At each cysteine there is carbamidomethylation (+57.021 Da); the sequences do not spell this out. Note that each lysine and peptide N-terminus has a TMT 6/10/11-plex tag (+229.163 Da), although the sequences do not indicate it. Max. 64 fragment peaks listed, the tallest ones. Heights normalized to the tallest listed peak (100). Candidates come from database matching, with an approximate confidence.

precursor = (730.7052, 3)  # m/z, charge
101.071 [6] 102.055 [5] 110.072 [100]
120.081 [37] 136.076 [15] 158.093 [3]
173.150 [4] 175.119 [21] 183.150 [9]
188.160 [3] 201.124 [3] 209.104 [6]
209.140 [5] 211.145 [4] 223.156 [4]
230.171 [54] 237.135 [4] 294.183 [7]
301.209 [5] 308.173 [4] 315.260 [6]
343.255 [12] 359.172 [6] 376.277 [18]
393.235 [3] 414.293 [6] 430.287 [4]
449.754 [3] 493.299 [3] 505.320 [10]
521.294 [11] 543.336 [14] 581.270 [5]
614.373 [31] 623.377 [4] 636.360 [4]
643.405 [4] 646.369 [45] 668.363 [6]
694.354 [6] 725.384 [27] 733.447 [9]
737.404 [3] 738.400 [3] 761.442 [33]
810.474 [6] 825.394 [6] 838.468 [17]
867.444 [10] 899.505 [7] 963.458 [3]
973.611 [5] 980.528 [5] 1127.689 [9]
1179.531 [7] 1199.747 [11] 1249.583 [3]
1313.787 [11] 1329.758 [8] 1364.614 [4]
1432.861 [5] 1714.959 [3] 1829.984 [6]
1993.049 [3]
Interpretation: LAEAFHISEDSDPFNIR
Certainty: high, 99%
Lower-ranked matches: none found
Theoretical neutral mass: 2189.0956 Da; Bond coverage: 10 of 16; Neutral mass: 2189.094 Da; Order not shown by the fragments: S8-E9, D10-D12, P13-I16
What each peak is:
ion	m/z
imm E	102.055
imm H	110.072
imm F	120.081
y1-NH3	158.093
y1	175.119
IS internal	201.124
tag ion	230.171
a1	315.260
b1	343.255
PFN internal	359.172
b2	414.293
b6++	449.754
b3	543.336
y10-H2O++	581.270
b4	614.373
y5	646.369
a5	733.447
b5	761.442
y8	963.458
y10	1179.531

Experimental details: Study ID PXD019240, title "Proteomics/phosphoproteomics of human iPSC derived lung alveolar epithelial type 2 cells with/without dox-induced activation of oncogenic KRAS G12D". The sample was taken from Homo sapiens. Digest: trypsin. Instrument: Q Exactive HF-X. These are deconvoluted peaks, so an ion of higher charge, the precursor included, can appear at its 1+ m/z.